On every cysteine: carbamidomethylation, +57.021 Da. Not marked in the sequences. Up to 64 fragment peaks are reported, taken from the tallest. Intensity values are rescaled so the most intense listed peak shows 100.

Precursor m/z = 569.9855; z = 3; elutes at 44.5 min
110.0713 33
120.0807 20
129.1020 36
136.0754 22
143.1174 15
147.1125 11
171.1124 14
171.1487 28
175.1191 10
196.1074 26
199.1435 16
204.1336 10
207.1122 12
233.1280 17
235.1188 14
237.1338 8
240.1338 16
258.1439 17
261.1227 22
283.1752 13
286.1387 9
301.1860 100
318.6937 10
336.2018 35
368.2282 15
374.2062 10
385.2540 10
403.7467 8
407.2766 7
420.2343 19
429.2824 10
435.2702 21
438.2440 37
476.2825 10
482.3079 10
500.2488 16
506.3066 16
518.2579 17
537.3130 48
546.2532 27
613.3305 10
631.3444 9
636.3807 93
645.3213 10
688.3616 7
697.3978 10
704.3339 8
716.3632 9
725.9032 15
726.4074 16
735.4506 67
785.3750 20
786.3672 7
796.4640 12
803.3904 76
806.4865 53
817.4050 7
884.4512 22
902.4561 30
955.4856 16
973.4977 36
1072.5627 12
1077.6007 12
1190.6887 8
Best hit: RTPYLGDVAVVVHPGK (0.99)
Mods: none
Formula: C78H126N22O21
Precursor error: -7.1 ppm
Organism: Homo sapiens
Neutral mass: 1706.935 Da
Marked peaks:
m/z 147.1125: y1
m/z 204.1336: y2
m/z 301.1860: y3
m/z 438.2440: y4
m/z 537.3130: y5
m/z 636.3807: y6
m/z 318.6937: y6++
m/z 735.4506: y7
m/z 368.2282: y7++
m/z 806.4865: y8
m/z 403.7467: y8++
m/z 1077.6007: y11
m/z 1190.6887: y12
m/z 725.9032: y14++
m/z 973.4977: b9
m/z 129.1020: y1-H2O
m/z 283.1752: y3-H2O
m/z 420.2343: y4-H2O
m/z 884.4512: b8-H2O
m/z 143.1174: internal-LG-CO
m/z 171.1124: internal-LG
m/z 171.1487: internal-VV-CO
m/z 199.1435: internal-VV
m/z 233.1280: internal-PY-CO
m/z 235.1188: internal-HP
m/z 237.1338: internal-VH
m/z 261.1227: internal-PY
m/z 286.1387: internal-LGD
m/z 336.2018: internal-VVH
m/z 374.2062: internal-PYL
m/z 435.2702: internal-VVVH
m/z 546.2532: internal-PYLGD
m/z 645.3213: internal-PYLGDV
m/z 110.0713: immonium H
m/z 136.0754: immonium Y
m/z 726.4074: y14++ 13C

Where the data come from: Biological source: Homo sapiens. Precursors were fragmented using HCD.